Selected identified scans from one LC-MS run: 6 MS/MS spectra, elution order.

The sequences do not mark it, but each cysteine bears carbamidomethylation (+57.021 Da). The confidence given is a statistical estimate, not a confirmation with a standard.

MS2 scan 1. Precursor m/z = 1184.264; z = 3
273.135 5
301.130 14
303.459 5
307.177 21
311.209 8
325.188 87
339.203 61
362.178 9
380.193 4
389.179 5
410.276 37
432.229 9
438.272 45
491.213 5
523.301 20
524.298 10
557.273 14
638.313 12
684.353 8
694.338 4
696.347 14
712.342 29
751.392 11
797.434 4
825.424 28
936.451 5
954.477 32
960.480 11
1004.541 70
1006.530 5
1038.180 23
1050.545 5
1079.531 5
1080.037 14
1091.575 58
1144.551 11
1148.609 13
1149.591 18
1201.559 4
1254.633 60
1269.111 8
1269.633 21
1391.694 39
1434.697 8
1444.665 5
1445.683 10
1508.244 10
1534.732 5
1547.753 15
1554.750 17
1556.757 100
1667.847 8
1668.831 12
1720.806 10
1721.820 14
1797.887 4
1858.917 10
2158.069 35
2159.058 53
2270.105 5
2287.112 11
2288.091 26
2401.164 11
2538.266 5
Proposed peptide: VPQIPFGSSVHIEPYTELYHYSPGVITSSSTR picked at isotope +2
Match probability: 0.90
Assignments: 638.31: y(6); 751.39: y(7); 1004.54: y(10); 1091.58: y(11); 1254.63: y(12); 1391.69: y(13); 696.35: y(13)²⁺; 1554.75: y(14); 1667.85: y(15); 2287.11: y(20); 1269.11: y(22)²⁺; 325.19: b(3); 438.27: b(4); 1149.59: b(11); 2158.07: b(19); 1079.53: b(19)²⁺; 825.42: y(15)-H2O²⁺; 2270.11: y(20)-NH3; 1547.75: y(28)-NH3²⁺; 307.18: b(3)-H2O; 410.28: a(4); 273.14: int. YH-CO; 301.13: int. YH; 339.20: int. PQI; 380.19: int. HIE; 491.21: int. EPYT; 1080.04: b(19)²⁺ 13C; 2159.06: b(19) 13C

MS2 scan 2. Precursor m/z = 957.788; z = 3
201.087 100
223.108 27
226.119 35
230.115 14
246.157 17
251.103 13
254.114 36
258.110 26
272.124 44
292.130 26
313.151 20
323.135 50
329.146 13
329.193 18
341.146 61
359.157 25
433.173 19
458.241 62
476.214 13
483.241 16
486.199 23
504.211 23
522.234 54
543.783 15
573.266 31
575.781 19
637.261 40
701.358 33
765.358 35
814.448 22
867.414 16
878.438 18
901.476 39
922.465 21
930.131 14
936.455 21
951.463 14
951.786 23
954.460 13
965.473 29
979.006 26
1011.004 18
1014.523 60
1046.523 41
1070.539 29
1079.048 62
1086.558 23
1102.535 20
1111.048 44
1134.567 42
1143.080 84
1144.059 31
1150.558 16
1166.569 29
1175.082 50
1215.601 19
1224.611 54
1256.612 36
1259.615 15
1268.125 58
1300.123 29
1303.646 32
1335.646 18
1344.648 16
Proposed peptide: EAASYQEALTRLEEEGQSLKDEM[+15.9949]AR picked at isotope +1
Match probability: 0.99
Assignments: 246.16: y(2); 522.23: y(4); 637.26: y(5); 765.36: y(6); 878.44: y(7); 965.47: y(8); 483.24: y(8)²⁺; 1150.56: y(10); 575.78: y(10)²⁺; 954.46: y(16)²⁺; 1011.00: y(17)²⁺; 1046.52: y(18)²⁺; 1111.05: y(19)²⁺; 1256.61: y(21)²⁺; 1300.12: y(22)²⁺; 1335.65: y(23)²⁺; 201.09: b(2); 272.12: b(3); 359.16: b(4); 329.19: y(3)-CH4SO; 573.27: y(5)-CH4SO; 701.36: y(6)-CH4SO; 814.45: y(7)-CH4SO; 901.48: y(8)-CH4SO; 1086.56: y(10)-CH4SO; 543.78: y(10)-CH4SO²⁺; 1215.60: y(11)-CH4SO; 1344.65: y(12)-CH4SO; 922.47: y(16)-CH4SO²⁺; 979.01: y(17)-CH4SO²⁺; 1014.52: y(18)-CH4SO²⁺; 1079.05: y(19)-CH4SO²⁺; 1102.54: y(19)-NH3²⁺; 1224.61: y(21)-CH4SO²⁺; 1268.13: y(22)-CH4SO²⁺; 1303.65: y(23)-CH4SO²⁺; 254.11: b(3)-H2O; 341.15: b(4)-H2O; 504.21: b(5)-H2O; 951.79: precursor-NH3³⁺; 223.11: int. SY-CO; 230.12: int. AAS; 251.10: int. SY; 258.11: int. QE; 292.13: int. YQ; 329.15: int. QEA

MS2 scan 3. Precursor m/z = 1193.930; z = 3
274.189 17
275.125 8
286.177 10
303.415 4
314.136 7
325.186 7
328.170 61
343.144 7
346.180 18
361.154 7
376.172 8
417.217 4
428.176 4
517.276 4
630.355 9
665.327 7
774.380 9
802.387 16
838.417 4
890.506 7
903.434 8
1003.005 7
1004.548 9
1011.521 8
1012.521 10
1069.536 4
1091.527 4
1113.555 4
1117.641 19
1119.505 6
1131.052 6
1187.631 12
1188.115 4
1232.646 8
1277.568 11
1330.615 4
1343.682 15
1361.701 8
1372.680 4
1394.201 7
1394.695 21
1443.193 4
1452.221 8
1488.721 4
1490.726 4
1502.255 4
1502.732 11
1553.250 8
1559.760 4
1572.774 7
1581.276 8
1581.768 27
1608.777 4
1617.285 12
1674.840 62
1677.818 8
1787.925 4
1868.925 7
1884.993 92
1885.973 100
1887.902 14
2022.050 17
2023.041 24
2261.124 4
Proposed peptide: MTIAGTTDTPTDITHHPIPSEEDINFILNEVR picked at isotope +2
Match probability: 0.99
Assignments: 274.19: y(2); 517.28: y(4); 630.36: y(5); 890.51: y(7); 1004.55: y(8); 1117.64: y(9); 1232.65: y(10); 1361.70: y(11); 1490.73: y(12); 1674.84: y(14); 1787.93: y(15); 1884.99: y(16); 2022.05: y(17); 1011.52: y(17)²⁺; 1343.68: y(23)²⁺; 1394.20: y(24)²⁺; 1502.26: y(26)²⁺; 1581.28: y(28)²⁺; 346.18: b(3); 417.22: b(4); 1559.76: y(13)-H2O; 1003.01: y(17)-NH3²⁺; 1443.19: y(25)-NH3²⁺; 1572.77: y(28)-NH3²⁺; 328.17: b(3)-H2O; 275.13: int. HH; 286.18: int. TIA; 314.14: int. DTP; 376.17: int. THH; 665.33: int. PTDITH; 1394.70: y(24)²⁺ 13C; 1581.77: y(28)²⁺ 13C; 2023.04: y(17) 13C

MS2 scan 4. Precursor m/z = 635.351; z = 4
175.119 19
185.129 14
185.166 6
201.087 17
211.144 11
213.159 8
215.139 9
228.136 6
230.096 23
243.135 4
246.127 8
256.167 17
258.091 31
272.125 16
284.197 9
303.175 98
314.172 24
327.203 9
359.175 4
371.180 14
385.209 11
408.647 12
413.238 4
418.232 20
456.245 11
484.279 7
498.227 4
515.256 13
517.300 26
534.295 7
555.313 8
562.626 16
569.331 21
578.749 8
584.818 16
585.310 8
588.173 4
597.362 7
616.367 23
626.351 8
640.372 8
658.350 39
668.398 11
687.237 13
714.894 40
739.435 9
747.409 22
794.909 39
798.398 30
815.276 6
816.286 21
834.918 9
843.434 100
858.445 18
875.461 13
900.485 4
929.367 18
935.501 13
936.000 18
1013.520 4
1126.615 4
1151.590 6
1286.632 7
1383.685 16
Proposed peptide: AALAELVALPCLFTLRPWPDAGR picked at isotope +1
Match probability: 0.99
Assignments: 175.12: y(1); 303.18: y(3); 515.26: y(5); 798.40: y(7); 534.30: y(9)²⁺; 584.82: y(10)²⁺; 658.35: y(11)²⁺; 714.89: y(12)²⁺; 794.91: y(13)²⁺; 843.43: y(14)²⁺; 562.63: y(14)³⁺; 935.50: y(16)²⁺; 256.17: b(3); 327.20: b(4); 456.25: b(5); 569.33: b(6); 668.40: b(7); 739.44: b(8); 498.23: y(5)-NH3; 1151.59: y(10)-NH3; 834.92: y(14)-NH3²⁺; 185.13: int. AL; 185.17: int. LV-CO; 201.09: int. AE; 211.14: int. LP; 213.16: int. LV; 215.14: int. TL; 230.10: int. PC-CO; 243.14: int. EL; 258.09: int. PC; 284.20: int. LVA; 314.17: int. LAE; 385.21: int. ALAE; 413.24: int. AELV; 936.00: y(16)²⁺ 13C

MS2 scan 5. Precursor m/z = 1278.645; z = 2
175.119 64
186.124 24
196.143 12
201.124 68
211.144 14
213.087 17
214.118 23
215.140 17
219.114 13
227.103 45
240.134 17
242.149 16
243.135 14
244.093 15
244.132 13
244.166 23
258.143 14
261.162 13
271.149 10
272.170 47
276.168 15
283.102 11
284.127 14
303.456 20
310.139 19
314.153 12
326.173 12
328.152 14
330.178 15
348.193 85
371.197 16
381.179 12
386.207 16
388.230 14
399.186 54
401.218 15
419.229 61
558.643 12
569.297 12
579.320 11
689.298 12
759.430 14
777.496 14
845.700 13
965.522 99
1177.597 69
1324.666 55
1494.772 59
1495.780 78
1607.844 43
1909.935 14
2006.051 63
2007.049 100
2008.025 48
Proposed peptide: SLFAMPETAIGLFPDVGGGYFLPR picked at isotope +1
Match probability: 0.90
Assignments: 175.12: y(1); 272.17: y(2); 965.52: y(9); 1177.60: y(11); 1324.67: y(12); 1494.77: y(14); 1607.84: y(15); 2006.05: y(19); 201.12: b(2); 348.19: b(3); 419.23: b(4); 330.18: b(3)-H2O; 401.22: b(4)-H2O; 211.14: int. LP; 213.09: int. PD; 214.12: int. VGG; 219.11: int. FA; 227.10: int. PE; 242.15: int. AIG; 261.16: int. LF; 310.14: int. PET-H2O; 328.15: int. PET; 399.19: int. PETA; 569.30: int. PETAIG; 1495.78: y(14) 13C; 2007.05: y(19) 13C

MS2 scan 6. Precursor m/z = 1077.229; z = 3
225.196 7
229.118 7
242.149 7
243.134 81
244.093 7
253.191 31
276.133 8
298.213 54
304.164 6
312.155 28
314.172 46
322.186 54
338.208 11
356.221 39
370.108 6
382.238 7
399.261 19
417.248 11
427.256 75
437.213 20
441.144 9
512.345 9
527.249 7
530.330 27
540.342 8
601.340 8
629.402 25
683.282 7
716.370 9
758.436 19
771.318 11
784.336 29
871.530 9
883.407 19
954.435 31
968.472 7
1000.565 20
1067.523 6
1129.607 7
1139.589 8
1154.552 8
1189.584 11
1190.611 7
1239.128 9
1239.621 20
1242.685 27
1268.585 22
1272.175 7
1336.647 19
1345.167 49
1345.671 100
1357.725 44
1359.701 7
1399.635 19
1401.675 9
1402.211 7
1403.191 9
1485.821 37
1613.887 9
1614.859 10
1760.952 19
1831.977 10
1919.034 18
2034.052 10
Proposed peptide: LALELPDVTNEDSAFQKDLEELEVILRE picked at isotope +1
Match probability: 0.95
Next best: LALELPDVTN[+0.9840]EDSAFQKDLEELEVILRE 0.05
Deamidation and a 13C precursor both add about 1 Da.
Assignments, assuming the first: 304.16: y(2); 417.25: y(3); 530.33: y(4); 629.40: y(5); 758.44: y(6); 871.53: y(7); 1000.57: y(8); 1129.61: y(9); 1242.69: y(10); 1357.73: y(11); 1485.82: y(12); 1613.89: y(13); 1760.95: y(14); 1831.98: y(15); 1919.03: y(16); 2034.05: y(17); 1189.58: y(20)²⁺; 1239.13: y(21)²⁺; 1345.17: y(23)²⁺; 298.21: b(3); 427.26: b(4); 540.34: b(5); 1336.65: y(23)-NH3²⁺; 399.26: a(4); 512.35: a(5); 229.12: int. DL; 243.13: int. LE; 244.09: int. NE; 276.13: int. FQ; 312.16: int. PDV; 314.17: int. ALE; 338.21: int. LEL-H2O; 356.22: int. LEL; 527.25: int. PDVTN; 1239.62: y(21)²⁺ 13C; 1345.67: y(23)²⁺ 13C

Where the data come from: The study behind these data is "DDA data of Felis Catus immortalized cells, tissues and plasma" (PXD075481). Sample from Felis catus. Resource study building a PeptideAtlas of the domestic cat proteome from immortalized feline cell lines, several tissues and serum using DDA proteomics. Tissues come from a single healthy cat, acquired as technical replicate runs; the aim is identification coverage, not comparison between groups. Recorded for this sample: material: brain tissue; health: healthy. The peptides come from proteins digested with trypsin. Instrument and fragmentation method: Q Exactive HF, HCD.